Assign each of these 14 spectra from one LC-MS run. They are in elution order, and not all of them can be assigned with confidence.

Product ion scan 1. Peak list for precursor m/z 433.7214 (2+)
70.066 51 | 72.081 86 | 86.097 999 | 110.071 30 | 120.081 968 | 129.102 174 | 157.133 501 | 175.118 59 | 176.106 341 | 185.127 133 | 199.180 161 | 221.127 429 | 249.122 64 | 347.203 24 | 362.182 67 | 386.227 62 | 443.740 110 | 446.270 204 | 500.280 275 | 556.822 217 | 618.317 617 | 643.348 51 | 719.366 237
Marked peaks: y1 175.118, y3 347.203, y4 446.270, y6 618.317, y7 719.366, b2 249.122, a2 221.127, imm(V) 72.081, imm(F) 120.081
Call: FTGDVTAR
Confidence: 99%
Modifications: none | Backbone bonds with an ion: 5 of 7

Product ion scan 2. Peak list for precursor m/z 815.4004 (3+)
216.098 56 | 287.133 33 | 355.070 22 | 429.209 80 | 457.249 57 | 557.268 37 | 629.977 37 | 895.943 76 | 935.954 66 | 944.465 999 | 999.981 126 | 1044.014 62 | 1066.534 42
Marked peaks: y4 457.249, y9 1066.534, y16^2+ 895.943, y17^2+ 944.465, y19^2+ 1044.014, b5 429.209, b6 557.268, y17-NH3^2+ 935.954, y18-NH3^2+ 999.981, int(SQ) 216.098, int(ASQ) 287.133
Call: AASQAQPPEAEQAVSHEQKPGQR
Confidence: 90%
Modifications: none | Backbone bonds with an ion: 6 of 22

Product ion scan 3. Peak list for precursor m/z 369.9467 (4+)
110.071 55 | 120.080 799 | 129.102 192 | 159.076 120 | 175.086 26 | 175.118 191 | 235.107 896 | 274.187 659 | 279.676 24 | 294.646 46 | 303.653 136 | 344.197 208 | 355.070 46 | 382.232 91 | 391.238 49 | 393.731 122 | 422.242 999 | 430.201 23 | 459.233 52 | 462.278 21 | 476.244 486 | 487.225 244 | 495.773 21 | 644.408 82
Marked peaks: y1 175.118, y4^2+ 279.676, y5^2+ 344.197, y6^2+ 393.731, y7^2+ 422.242, y8^2+ 495.773, b4 430.201, b5 487.225, b5-H2O^2+ 235.107, imm(F) 120.080
Call: SRGEGFGVEVQRR
Confidence: 99%
Modifications: none | Backbone bonds with an ion: 7 of 12

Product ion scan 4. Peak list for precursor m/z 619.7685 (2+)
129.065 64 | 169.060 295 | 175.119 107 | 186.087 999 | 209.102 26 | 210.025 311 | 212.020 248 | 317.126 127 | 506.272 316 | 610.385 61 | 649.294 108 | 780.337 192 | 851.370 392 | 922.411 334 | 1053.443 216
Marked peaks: y5 649.294, y6 780.337, y7 851.370, y8 922.411, y9 1053.443, b2 186.087, b3 317.126, b2-NH3 169.060
Call: GQMAAMDQQMK
Confidence: 99%
Modifications: none | Backbone bonds with an ion: 5 of 10

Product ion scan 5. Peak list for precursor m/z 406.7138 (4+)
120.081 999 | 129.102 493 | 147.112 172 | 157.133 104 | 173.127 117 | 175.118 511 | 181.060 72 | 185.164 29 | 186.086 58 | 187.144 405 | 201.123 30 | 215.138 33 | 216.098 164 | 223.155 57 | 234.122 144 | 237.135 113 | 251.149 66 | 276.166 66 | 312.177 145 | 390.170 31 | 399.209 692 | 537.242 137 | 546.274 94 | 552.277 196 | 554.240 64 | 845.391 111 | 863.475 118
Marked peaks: y1 175.118, y2 312.177, y3 399.209, y4 546.274, y7 845.391, b2 216.098, int(AN) 186.086, int(TI-CO) 187.144, int(TI) 215.138, int(HI-CO) 223.155, int(VH) 237.135, int(HI) 251.149, imm(F) 120.081
Call: SQTIVHIANNFSHR
Confidence: 90%
Modifications: none | Backbone bonds with an ion: 6 of 13

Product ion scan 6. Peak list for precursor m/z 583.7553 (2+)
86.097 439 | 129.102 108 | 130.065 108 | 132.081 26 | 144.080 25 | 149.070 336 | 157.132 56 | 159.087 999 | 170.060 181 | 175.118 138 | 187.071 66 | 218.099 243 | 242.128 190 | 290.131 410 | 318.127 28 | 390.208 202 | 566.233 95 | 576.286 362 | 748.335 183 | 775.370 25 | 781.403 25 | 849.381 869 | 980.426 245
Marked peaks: y1 175.118, y4 390.208, y5 576.286, y7 748.335, y8 849.381, y9 980.426, b2 318.127, a2 290.131
Call: WMTGDWGGTR
Confidence: 99%
Modifications: none | Backbone bonds with an ion: 6 of 9

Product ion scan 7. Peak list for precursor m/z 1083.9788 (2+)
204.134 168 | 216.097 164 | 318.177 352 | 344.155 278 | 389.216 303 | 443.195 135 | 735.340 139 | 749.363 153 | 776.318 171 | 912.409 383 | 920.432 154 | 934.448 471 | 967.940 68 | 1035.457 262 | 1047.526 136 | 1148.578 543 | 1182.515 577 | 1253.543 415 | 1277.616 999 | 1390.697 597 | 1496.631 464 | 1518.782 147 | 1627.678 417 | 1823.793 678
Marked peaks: y3 318.177, y4 389.216, y7 735.340, y9 920.432, y10 1035.457, y11 1182.515, y12 1253.543, y14 1496.631, y15 1627.678, y17 1823.793, y17^2+ 912.409, b2 216.097, b3 344.155, y18-NH3^2+ 967.940, int(PVMD) 443.195
Call: TNQPVMDQAFDNASC[+57.0215]VAGNK
Confidence: 99%
Modifications: carbamidomethylation on C15 | Backbone bonds with an ion: 11 of 19
Probably co-isolated: ISESC[+57.0215]AQIETLNASTDEIGK, 2+, precursor 1083.51. Ions: y2 204.134, y7 749.363, b7 776.318, y9 934.448, y10 1047.526, y11 1148.578, y12 1277.616, y13 1390.697

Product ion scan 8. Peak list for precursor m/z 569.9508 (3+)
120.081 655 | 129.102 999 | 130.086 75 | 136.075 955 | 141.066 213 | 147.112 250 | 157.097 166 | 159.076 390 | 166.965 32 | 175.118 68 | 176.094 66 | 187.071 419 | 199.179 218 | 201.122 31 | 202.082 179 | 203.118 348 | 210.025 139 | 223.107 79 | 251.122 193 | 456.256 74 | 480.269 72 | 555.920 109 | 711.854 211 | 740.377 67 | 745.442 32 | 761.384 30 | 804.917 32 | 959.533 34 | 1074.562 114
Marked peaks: y1 147.112, y6 745.442, y8 959.533, y8^2+ 480.269, y9 1074.562, y12^2+ 711.854, y13^2+ 761.384, b2 187.071, y1-H2O 129.102, y1-NH3 130.086, a2 159.076, imm(F) 120.081
Call: GEVSNFDDVEELVKK
Confidence: 90%
Modifications: none | Backbone bonds with an ion: 6 of 14

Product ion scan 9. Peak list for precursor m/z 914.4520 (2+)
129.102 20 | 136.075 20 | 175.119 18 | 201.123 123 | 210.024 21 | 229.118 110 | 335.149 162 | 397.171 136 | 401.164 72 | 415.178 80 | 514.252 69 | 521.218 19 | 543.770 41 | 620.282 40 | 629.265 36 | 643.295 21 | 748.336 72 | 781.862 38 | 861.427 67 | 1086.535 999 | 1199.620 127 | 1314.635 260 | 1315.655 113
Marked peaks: y1 175.119, y2 335.149, y4 521.218, y5 620.282, y6 748.336, y7 861.427, y9 1086.535, y9^2+ 543.770, y10 1199.620, y11 1314.635, b2 229.118, b4 415.178, b5 514.252, b4-H2O 397.171, a2 201.123, int(ADVD) 401.164
Call: EVADVDLPQLQVADC[+57.0215]R
Confidence: 99%
Modifications: carbamidomethylation on C15 | Backbone bonds with an ion: 11 of 15

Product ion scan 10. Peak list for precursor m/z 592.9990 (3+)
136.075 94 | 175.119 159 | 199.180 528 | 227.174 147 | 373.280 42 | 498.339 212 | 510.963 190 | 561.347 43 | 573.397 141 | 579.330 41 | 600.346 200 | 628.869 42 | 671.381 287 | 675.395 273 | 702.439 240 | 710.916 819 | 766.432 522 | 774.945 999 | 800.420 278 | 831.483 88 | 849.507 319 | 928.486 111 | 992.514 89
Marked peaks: y3 373.280, y5 573.397, y6 702.439, y7 849.507, b5 600.346, b6 671.381, b7 800.420, b8 928.486
Call: TRLQTAEQFESILLK
Confidence: 99%
Modifications: none | Backbone bonds with an ion: 7 of 14

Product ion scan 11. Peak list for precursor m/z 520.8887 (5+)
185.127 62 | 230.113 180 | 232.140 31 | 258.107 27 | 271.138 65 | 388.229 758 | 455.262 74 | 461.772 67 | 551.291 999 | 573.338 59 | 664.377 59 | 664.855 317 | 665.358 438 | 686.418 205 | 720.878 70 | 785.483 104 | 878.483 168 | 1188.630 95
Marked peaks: y2 232.140, y4 388.229, y5 551.291, y6 664.377, b2 185.127, b5 455.262, b17-H2O^2+ 878.483, int(GVN) 271.138
Call: IAGVNIPDNKHTVISLTYIYGVGR
Confidence: 90%
Modifications: none | Backbone bonds with an ion: 6 of 23

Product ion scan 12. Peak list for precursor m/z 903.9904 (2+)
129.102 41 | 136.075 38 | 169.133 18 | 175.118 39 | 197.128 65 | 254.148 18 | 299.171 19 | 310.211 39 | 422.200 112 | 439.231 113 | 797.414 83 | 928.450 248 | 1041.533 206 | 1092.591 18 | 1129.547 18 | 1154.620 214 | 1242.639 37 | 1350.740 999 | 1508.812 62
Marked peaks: y1 175.118, y7 797.414, y8 928.450, y9 1041.533, y10 1154.620, y12 1350.740, y14 1508.812, b3 299.171, b5-H2O 439.231, int(PV-CO) 169.133, int(PV) 197.128, int(PVL) 310.211, imm(Y) 136.075
Call: LGQGTPVLIMTSYASLR
Confidence: 90%
Modifications: none | Backbone bonds with an ion: 7 of 16

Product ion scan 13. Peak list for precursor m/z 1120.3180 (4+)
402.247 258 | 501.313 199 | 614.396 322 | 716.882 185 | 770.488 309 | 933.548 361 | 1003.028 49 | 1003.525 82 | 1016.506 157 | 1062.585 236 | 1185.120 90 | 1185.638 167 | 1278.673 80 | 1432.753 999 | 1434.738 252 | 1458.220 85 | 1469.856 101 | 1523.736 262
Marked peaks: y3 402.247, y4 501.313, y5 614.396, y7 770.488, y8 933.548, y9 1062.585, y12 1432.753, y12^2+ 716.882, b19^2+ 1003.028, b23^2+ 1185.120, b27^2+ 1458.220, b28^2+ 1523.736, b19^2+ 13C 1003.525
Call: TVAGTLLNKPGGYISNDRFPPGLWMDNMPSWEYGVLVQVR
Confidence: 90%
Modifications: none | Backbone bonds with an ion: 10 of 39

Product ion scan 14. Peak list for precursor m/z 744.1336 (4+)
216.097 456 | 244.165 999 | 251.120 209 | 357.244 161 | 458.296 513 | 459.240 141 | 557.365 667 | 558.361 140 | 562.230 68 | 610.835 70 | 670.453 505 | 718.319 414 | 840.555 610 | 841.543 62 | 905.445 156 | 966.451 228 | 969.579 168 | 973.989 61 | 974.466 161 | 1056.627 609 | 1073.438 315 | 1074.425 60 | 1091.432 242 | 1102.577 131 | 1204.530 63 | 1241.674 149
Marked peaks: y2 244.165, y3 357.244, y4 458.296, y5 557.365, y6 670.453, y8 840.555, y9 969.579, y10 1056.627, b5 562.230, b7 718.319, b11 1091.432, b12 1204.530, b11-H2O 1073.438, b11-NH3 1074.425, a2 251.120, int(SQ) 216.097
Call: FMGPEGVGNDSISQIAKDASEGLLVTLPK
Confidence: 60%
Close rivals: FMGPEGVGNDSISQIAQNASEGLLVTLPK as its M+1 isotope (25%)
More than one peptide fits the precursor and some of the fragments.

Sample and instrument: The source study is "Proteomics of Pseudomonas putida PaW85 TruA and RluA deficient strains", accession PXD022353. The sample is from Pseudomonas putida KT2440. Sample details: strain: PaW85 (KT2440 isogenic); material: whole cells; genotype: rluA deletion; medium: M9 glucose + casamino acids; time: mid-log phase. The sample was digested using trypsin. Instrument | LTQ Orbitrap XL.